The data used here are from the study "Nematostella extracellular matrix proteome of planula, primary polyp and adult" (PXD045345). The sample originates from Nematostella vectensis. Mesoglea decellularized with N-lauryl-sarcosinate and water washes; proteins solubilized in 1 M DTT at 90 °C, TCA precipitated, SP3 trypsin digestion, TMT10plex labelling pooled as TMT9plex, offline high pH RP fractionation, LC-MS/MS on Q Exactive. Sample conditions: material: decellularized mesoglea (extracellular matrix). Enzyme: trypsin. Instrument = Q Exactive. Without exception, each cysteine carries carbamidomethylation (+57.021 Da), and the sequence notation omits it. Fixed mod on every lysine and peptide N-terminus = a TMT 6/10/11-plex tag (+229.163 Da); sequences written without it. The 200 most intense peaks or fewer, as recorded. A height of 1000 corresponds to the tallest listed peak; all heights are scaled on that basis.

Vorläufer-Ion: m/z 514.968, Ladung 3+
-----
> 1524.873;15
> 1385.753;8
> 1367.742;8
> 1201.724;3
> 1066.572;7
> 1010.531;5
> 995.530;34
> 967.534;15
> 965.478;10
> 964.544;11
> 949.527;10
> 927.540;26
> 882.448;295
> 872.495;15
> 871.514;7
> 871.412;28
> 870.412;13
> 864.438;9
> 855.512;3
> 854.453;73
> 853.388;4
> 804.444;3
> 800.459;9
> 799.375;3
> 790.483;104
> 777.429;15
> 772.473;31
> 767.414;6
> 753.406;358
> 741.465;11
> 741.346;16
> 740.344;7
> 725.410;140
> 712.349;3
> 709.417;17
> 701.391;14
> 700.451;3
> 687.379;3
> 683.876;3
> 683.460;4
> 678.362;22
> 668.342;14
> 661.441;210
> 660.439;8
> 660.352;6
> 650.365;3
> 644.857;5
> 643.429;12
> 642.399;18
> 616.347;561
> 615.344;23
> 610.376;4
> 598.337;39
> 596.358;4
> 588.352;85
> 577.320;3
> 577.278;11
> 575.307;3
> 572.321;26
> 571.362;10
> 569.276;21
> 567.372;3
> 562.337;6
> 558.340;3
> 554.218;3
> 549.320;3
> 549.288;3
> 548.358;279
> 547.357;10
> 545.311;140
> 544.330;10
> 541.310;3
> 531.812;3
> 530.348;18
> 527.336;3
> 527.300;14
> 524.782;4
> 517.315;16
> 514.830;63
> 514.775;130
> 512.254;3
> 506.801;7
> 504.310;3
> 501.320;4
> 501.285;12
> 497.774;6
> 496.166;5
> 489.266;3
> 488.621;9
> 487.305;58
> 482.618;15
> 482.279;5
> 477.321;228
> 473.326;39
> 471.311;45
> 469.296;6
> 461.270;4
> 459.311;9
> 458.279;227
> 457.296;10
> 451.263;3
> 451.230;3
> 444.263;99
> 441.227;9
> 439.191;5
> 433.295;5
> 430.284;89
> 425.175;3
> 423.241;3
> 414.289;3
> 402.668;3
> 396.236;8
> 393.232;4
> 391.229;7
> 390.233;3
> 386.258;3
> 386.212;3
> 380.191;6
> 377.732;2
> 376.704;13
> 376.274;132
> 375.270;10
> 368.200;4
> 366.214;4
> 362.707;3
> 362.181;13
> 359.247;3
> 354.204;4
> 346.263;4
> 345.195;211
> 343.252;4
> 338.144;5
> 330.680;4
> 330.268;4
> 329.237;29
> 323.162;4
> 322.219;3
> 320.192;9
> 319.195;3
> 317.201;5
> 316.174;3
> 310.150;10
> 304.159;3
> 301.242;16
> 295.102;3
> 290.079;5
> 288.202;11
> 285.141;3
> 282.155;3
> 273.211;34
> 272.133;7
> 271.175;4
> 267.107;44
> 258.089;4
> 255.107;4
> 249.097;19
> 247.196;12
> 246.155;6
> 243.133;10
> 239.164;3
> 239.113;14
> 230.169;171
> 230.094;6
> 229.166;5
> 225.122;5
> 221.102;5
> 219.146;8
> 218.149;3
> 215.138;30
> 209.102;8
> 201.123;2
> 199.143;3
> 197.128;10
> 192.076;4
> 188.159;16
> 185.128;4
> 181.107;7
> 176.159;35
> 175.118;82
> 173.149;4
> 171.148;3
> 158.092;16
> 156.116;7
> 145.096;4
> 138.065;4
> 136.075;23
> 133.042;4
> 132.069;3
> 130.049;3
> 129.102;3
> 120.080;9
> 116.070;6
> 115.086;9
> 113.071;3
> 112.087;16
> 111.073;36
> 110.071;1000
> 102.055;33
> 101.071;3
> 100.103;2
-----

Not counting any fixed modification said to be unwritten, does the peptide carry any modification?
No, nothing to report.

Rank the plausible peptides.
1. VDTAHELATK | 99%

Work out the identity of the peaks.
102.055 = E immonium; 110.071 = H immonium; 111.073 = H immonium iso1; 181.107 = internal-AH-CO; 185.128 = internal-LA; 209.102 = internal-AH; 215.138 = internal-EL-CO; 225.122 = internal-EL-H2O; 230.169 = tag ion; 239.113 = internal-HE-CO; 239.164 = y2++; 243.133 = internal-EL; 249.097 = internal-HE-H2O; 267.107 = internal-HE; 301.242 = a1; 310.150 = internal-TAH; 322.219 = y4-H2O++; 329.237 = b1; 338.144 = internal-AHE; 359.247 = y1-NH3; 362.181 = internal-HEL-H2O; 368.200 = b5-H2O++; 376.274 = y1; 380.191 = internal-HEL; 425.175 = internal-DTAH; 439.191 = internal-TAHE; 444.263 = b2; 451.230 = internal-AHEL; 459.311 = y2-H2O; 477.321 = y2; 489.266 = b7-H2O++; 517.315 = a3; 524.782 = b8-H2O++; 527.300 = b3-H2O; 530.348 = y3-H2O; 541.310 = y8-H2O++; 545.311 = b3; 548.358 = y3; 575.307 = b9-H2O++; 588.352 = a4; 598.337 = b4-H2O; 616.347 = b4; 643.429 = y4-H2O; 661.441 = y4; 725.410 = a5; 753.406 = b5; 772.473 = y5-H2O; 790.483 = y5; 854.453 = a6; 864.438 = b6-H2O; 882.448 = b6; 927.540 = y6; 967.534 = a7; 995.530 = b7; 1066.572 = b8